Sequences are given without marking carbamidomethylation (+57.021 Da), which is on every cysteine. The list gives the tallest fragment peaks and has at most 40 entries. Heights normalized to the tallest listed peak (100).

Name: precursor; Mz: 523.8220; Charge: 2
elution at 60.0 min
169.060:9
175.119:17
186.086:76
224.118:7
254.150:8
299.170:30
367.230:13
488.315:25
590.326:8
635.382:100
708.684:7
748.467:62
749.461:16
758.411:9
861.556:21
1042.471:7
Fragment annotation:
175.119 y1
488.315 y4
635.382 y5
748.467 y6
861.556 y7
186.086 b2
299.170 b3
169.060 b2-NH3
Ranking:
- ANLLFSLIR, probability 0.99
Precursor mass error: +1.0 ppm
Explained intensity: 82%
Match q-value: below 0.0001
Source protein: Nuclear Pore complex Protein (npp-3, Q21436)
Neutral mass: 1045.629 Da
Order not fixed by the main ion series: A1-N2, S6-I8

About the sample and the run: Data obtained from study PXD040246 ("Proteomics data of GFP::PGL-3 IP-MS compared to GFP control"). Origin (species): Caenorhabditis elegans. Conditions of this sample: material: embryos; treatment: heat stress (26 °C); extract: GFP-Trap immunoprecipitation. Cleaved with trypsin. Spectra were acquired by HCD fragmentation; the instrument was Orbitrap Exploris 480.